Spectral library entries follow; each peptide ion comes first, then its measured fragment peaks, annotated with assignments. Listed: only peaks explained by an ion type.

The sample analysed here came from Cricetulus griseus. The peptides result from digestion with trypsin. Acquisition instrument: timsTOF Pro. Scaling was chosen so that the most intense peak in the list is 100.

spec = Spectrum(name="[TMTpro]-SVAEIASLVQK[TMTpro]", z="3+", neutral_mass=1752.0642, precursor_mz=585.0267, m_z=np.array([305.21, 392.24, 451.32, 463.32, 491.31, 562.35, 579.38, 661.43, 663.40, 678.44, 691.39, 776.48, 791.53, 804.48, 860.55, 875.51, 944.53]), RelativeIntensity=np.array([3, 5, 11, 4, 19, 29, 17, 2, 7, 6, 100, 3, 3, 11, 1, 7, 15]), ion=["cleaved tag", "b1", "y1", "a2", "b2", "b3", "y2", "y3-NH3", "a4", "y3", "b4", "a5", "y4", "b5", "y5-H2O", "b6", "b7-H2O"])
Certainty: confident

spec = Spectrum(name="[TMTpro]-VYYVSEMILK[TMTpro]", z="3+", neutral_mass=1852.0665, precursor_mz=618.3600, m_z=np.array([104.05, 136.08, 376.29, 404.28, 451.32, 461.21, 564.40, 567.34, 677.48, 730.41, 801.48, 808.54, 829.47, 898.50, 916.51, 1017.56, 1027.54, 1045.55, 1176.58]), RelativeIntensity=np.array([3, 100, 3, 15, 28, 1, 35, 51, 10, 72, 3, 1, 17, 13, 11, 2, 6, 13, 2]), ion=["immonium M", "immonium Y", "a1", "b1", "y1", "SEMI internal", "y2", "b2", "y3", "b3", "a4", "y4", "b4", "b5-H2O", "b5", "a6", "b6-H2O", "b6", "b7"])
Certainty: confident

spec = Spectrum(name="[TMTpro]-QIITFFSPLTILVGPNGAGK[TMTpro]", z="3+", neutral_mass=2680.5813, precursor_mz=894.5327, m_z=np.array([120.08, 183.15, 211.15, 215.14, 294.18, 312.19, 433.27, 451.32, 502.30, 508.35, 518.36, 538.36, 546.36, 579.38, 636.40, 659.44, 742.47, 750.44, 760.49, 847.49, 889.54, 904.52, 907.56, 1003.59, 1054.63, 1116.66, 1123.65, 1141.66, 1220.70, 1452.84, 1547.91]), RelativeIntensity=np.array([100, 40, 9, 8, 22, 5, 8, 4, 4, 26, 4, 3, 6, 12, 24, 34, 13, 20, 28, 59, 7, 85, 44, 18, 46, 6, 18, 79, 5, 14, 10]), ion=["immonium F", "PL-CO internal", "PL internal", "IT internal", "PLT-H2O internal", "PLT internal", "b1", "y1", "y8++", "y2", "a2", "PLTIL internal", "b2", "y3", "y4", "b3", "b4-H2O", "y5", "b4", "y6", "b5-H2O", "y7", "b5", "y8", "b6", "y9", "b7-H2O", "b7", "b8-H2O", "b10", "b11-H2O"])
Certainty: confident